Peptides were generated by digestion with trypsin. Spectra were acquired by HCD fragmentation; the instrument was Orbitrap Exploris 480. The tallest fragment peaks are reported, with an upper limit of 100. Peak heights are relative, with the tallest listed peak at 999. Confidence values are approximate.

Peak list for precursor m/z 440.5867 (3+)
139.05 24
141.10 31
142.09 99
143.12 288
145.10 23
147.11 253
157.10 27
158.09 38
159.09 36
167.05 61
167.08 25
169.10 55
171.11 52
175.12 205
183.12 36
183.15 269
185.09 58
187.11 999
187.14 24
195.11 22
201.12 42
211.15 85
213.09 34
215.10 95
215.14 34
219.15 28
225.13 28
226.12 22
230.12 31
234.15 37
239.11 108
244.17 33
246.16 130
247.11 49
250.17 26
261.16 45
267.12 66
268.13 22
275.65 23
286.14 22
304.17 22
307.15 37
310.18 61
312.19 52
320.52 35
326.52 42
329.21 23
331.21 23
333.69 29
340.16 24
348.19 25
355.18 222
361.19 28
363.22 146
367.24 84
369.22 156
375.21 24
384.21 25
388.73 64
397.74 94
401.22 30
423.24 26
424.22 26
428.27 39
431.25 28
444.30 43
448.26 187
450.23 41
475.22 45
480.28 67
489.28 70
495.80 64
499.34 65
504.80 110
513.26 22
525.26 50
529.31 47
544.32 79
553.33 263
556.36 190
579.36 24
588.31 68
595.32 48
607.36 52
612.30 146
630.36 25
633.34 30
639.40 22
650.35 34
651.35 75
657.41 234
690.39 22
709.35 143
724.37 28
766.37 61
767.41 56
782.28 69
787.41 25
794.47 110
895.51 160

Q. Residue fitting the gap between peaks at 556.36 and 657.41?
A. They sit 101.05 apart, and that matches threonine (T) (residue mass 101.05).

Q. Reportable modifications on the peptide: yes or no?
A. No, none.

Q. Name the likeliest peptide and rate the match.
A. DVPITHTGPVRK
Assignment confidence: very strong

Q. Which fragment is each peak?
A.
* 187.11 = a2
* 553.33 = y10^2+
* 147.11 = y1
* 657.41 = y6
* 556.36 = y5
* 448.26 = y8^2+
* 895.51 = y8
* 369.22 = y10^3+
* 504.80 = y9^2+
* 794.47 = y7
* 215.10 = b2
* 397.74 = y7^2+
* 544.32 = y10-H2O^2+
* 499.34 = y4
* 495.80 = y9-H2O^2+
* 388.73 = y7-H2O^2+
* 312.19 = internal PIT
* 250.17 = y4^2+
* 340.16 = internal THT
* 329.21 = y6^2+
* 639.40 = y6-H2O